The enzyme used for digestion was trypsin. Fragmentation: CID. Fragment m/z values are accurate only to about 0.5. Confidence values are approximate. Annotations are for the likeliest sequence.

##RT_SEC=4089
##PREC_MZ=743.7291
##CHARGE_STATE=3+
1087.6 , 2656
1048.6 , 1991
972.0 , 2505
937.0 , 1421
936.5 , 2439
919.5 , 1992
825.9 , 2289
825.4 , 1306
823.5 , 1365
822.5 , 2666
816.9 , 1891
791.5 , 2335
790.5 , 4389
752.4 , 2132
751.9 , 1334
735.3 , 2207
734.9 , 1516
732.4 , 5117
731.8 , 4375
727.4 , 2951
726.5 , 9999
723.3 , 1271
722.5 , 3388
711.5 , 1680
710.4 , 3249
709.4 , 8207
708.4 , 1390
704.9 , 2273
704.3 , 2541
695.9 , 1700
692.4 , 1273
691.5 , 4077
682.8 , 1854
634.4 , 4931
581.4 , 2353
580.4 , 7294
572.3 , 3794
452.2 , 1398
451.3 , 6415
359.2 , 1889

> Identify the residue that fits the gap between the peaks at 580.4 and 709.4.
Delta = 129.0; match: glutamate (E) (residue mass 129.0).

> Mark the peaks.
y1 = 451.3, y2 = 580.4, y3 = 709.4, y4 = 822.5, b4 = 691.5, b5 = 790.5, b6 = 919.5, b7 = 1048.6, b11^2 = 704.3, b13^2 = 825.4, b12-H2O^2 = 751.9, y1 M+1 = 452.2, y2 M+1 = 581.4, y3 M+1 = 710.4, b5 M+1 = 791.5, y4 M+1 = 823.5

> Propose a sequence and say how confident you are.
[TMTpro]-DSALVEESNGTLEEK[TMTpro]
Probability: 0.99
Other possibilities: n/a

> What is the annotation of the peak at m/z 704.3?
The peak at m/z 704.3 is the ion b11^2, which here means the first 11 residues (DSALVEESNGT), charge 2+.

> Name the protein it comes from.
tRNA (adenine(58)-N(1))-methyltransferase non-catalytic subunit TRM6 (TRMT6, Q9UJA5), residues 281 to 295.